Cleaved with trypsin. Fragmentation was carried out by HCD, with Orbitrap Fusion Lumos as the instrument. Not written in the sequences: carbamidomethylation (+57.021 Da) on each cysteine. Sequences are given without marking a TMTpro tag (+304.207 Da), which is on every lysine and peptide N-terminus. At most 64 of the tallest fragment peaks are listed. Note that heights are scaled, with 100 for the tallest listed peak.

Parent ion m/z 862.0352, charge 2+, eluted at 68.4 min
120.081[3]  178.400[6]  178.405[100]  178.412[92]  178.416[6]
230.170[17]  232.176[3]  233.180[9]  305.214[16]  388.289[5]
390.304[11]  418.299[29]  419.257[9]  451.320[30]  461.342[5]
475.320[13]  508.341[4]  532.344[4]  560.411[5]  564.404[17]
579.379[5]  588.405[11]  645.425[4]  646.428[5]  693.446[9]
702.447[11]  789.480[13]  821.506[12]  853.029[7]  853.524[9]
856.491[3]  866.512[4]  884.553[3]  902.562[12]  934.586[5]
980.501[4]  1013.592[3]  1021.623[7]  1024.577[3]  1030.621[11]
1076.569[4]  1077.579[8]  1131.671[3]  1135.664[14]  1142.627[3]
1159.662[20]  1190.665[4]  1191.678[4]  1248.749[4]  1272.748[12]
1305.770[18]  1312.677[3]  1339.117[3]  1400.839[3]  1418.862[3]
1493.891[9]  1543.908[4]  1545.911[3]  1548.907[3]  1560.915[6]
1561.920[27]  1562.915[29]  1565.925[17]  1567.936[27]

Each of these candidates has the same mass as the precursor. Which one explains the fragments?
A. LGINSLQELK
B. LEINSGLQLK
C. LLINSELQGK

Best fit: A
In terms of matched b and y ions, the counts are 18 for A, 6 for B and 5 for C.

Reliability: 0.99
Fragment assignments:
451.32,y1
564.40,y2
693.45,y3
821.51,y4
934.59,y5
1021.62,y6
1135.66,y7
1248.75,y8
1305.77,y9
418.30,b1
475.32,b2
588.41,b3
702.45,b4
789.48,b5
902.56,b6
1030.62,b7
1159.66,b8
1272.75,b9
884.55,b6-18
1013.59,b7-17
390.30,a1
560.41,a3
1131.67,a8
853.03,prec-18^2
853.52,prec-17^2
305.21,tag ion